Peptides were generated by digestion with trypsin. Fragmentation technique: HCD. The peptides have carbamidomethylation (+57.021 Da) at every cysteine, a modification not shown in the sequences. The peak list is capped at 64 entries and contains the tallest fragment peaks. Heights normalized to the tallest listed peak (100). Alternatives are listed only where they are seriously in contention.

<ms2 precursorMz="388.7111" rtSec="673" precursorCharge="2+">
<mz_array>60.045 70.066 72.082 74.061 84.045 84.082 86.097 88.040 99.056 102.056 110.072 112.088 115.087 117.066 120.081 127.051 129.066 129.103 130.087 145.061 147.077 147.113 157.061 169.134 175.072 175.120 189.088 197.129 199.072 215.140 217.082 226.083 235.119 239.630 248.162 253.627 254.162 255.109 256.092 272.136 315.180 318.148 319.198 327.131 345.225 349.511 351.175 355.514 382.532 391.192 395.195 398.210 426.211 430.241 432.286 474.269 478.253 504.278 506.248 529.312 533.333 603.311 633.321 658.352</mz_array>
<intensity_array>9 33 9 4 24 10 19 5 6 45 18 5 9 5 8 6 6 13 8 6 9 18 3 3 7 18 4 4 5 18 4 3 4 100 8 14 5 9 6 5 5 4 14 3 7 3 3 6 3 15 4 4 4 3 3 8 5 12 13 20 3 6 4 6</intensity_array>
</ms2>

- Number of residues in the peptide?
  The peptide has 7 residues.

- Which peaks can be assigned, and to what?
  74.061 T immonium, 84.045 E-18 immonium, 84.082 K-17 immonium, 86.097 L/I immonium, 102.056 a(1), 129.103 y(1)-18, 130.087 y(1)-17, 147.113 y(1), 226.083 b(2)-18, 248.162 y(2), 315.180 y(6)-18^2, 319.198 y(3), 327.131 b(3)-18, 432.286 y(4), 533.333 y(5)

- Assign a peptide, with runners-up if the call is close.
  1. ENTLATK	95%

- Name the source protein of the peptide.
  RAS protein activator like-3 (RASAL3, Q86YV0), residues 501 to 507; number of other genes with the same peptide: 3.